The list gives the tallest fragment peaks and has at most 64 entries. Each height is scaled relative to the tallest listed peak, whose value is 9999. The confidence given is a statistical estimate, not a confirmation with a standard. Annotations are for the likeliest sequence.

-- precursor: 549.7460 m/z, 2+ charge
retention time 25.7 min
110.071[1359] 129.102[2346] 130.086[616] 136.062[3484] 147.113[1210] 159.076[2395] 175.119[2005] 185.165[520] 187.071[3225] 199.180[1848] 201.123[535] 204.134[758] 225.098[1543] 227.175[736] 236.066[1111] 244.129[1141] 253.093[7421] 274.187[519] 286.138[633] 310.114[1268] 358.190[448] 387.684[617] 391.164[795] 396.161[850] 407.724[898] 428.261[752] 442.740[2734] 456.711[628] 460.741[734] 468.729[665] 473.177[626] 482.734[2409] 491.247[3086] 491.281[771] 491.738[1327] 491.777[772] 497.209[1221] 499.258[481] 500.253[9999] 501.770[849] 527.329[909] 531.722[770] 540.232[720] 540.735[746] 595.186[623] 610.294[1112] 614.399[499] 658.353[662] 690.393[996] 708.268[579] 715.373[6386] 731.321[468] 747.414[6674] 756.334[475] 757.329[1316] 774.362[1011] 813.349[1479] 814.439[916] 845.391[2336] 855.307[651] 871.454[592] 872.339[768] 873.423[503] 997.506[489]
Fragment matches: 147.11 = y1; 204.13 = y2; 756.33 = y7; 813.35 = y8; 456.71 = y9(2+); 187.07 = b2; 286.14 = b3; 129.10 = y1-18; 130.09 = y1-17; 658.35 = y7-98; 715.37 = y8-98; 358.19 = y8-98(2+); 814.44 = y9-98; 407.72 = y9-98(2+); 159.08 = a2; 540.74 = p-18(2+)
Putative IDs:
  DAVGS(ph)ASNLGK: 65%
  DAVGSAS(ph)NLGK: 35%
Localization is not certain.
Protein match: Delta-aminolevulinic acid dehydratase (hemB, Q59643)
Position in protein: 216-226
Organism: Pseudomonas aeruginosa
Measured neutral mass: 1097.477 Da

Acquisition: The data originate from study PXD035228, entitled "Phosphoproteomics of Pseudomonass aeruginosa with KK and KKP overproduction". Taxonomy: Pseudomonas aeruginosa PAO1. Conditions of this sample: strain: PAO1; genotype: overexpression of pfkA-pfkB-pfpC (KKP) from pHERD20T; treatment: L-arabinose induction; medium: LB with ampicillin. The enzyme used for digestion was trypsin. Mass spectrometer Q Exactive HF, fragmentation HCD.